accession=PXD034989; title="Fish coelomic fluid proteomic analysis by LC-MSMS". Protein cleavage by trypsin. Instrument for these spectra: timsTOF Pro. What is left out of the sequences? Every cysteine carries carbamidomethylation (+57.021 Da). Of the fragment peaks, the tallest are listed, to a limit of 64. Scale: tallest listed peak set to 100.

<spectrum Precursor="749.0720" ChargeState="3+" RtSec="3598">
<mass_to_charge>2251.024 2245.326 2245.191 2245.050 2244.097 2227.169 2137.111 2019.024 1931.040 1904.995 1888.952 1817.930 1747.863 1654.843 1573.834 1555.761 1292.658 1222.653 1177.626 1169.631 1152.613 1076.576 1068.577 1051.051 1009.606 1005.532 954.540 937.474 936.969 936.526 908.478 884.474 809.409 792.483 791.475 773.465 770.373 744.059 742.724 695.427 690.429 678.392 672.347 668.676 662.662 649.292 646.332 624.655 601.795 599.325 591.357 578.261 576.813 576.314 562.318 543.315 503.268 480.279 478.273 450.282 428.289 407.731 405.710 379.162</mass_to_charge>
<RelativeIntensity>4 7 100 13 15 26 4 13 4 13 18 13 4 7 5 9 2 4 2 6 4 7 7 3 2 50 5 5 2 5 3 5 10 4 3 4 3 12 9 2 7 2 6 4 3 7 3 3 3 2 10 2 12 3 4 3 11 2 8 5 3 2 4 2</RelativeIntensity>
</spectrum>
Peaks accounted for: 428.289 y4, 543.315 y5 +D, 672.347 y6 +E, 809.409 y7 +H, 908.478 y8 +V, 1005.532 y9 +P, 503.268 y9++, 1076.576 y10 +A, 1177.626 y11 +T, 646.332 y12++ +N, 1555.761 y14 +TY, 1654.843 y15 +V, 884.474 y16++ +L, 1904.995 y17 +H, 2019.024 y18 +N, 478.273 b4, 591.357 b5 +L, 690.429 b6 +V, 791.475 b7 +T, 954.540 b8 +Y, 1068.577 b9 +N, 1169.631 b10 +T, 1573.834 b14, 1817.930 b16 +ED, 1888.952 b17 +A, 773.465 b7-H2O, 936.526 b8-H2O, 1152.613 b10-NH3, 576.314 b10-H2O++, 576.813 b10-NH3++, 1222.653 b11-H2O, 450.282 a4, 2245.191 prec, 379.162 internal-TYN, 649.292 internal-PVHEDA
Best candidate: ILNHLVTYNTAPVHEDAPLK 0.99
Mods: none | Elemental formula: C102H161N27O30 | Theoretical neutral mass: 2244.1903 Da | Mass error: +1.7 ppm | Cleavages seen: 16 of 19 | Observed mass: 2244.194 Da | Order not shown by the fragments: P18-K20